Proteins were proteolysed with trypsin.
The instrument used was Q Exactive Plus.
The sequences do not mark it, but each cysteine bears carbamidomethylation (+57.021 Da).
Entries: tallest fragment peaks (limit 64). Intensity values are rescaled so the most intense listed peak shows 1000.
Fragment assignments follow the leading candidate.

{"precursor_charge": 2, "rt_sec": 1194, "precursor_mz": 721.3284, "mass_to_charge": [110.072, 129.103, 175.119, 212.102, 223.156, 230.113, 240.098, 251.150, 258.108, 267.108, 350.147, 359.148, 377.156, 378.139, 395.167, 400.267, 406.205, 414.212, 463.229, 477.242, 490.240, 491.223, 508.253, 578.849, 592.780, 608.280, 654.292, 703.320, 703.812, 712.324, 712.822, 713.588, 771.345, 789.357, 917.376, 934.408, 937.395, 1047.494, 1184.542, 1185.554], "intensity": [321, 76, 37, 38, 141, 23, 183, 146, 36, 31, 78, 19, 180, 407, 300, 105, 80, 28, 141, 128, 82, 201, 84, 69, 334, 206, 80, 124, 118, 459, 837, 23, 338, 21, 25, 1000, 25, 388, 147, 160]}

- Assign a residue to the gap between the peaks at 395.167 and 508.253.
  Peak-to-peak difference 113.086; matches leucine or isoleucine (L/I), residue mass 113.084.

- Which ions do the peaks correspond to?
  y1 +R 175.119, y4 +GSS 406.205, y5 +A 477.242, y6 +M 608.280, y7 +Y 771.345, y8 +Y 934.408, y9 +I 1047.494, y10 +H 1184.542, y10++ 592.780, b2 +QE 258.108, b3 +H 395.167, b4 +I 508.253, y8-NH3 917.376, b2-H2O 240.098, b3-H2O 377.156, b3-NH3 378.139, b4-H2O 490.240, b4-NH3 491.223, b5-NH3 654.292, a2 230.113, precursor-H2O++ 712.324, precursor-NH3++ 712.822, internal HI-CO 223.156, internal HI 251.150, internal EH 267.108, internal HIY 414.212, imm H 110.072, y10 13C 1185.554

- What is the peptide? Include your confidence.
  QEHIYYMAGSSR
Reliability: secure, 99%

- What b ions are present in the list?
  b2, b3 and b4.

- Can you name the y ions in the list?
  y1, y4, y5, y6, y7, y8, y9 and y10.

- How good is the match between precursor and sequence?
  Expected m/z 721.3301; deviation -2.3 ppm.

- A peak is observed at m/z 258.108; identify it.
  mz=258.108; ion=b2; description=the first 2 residues (QE), charge 1+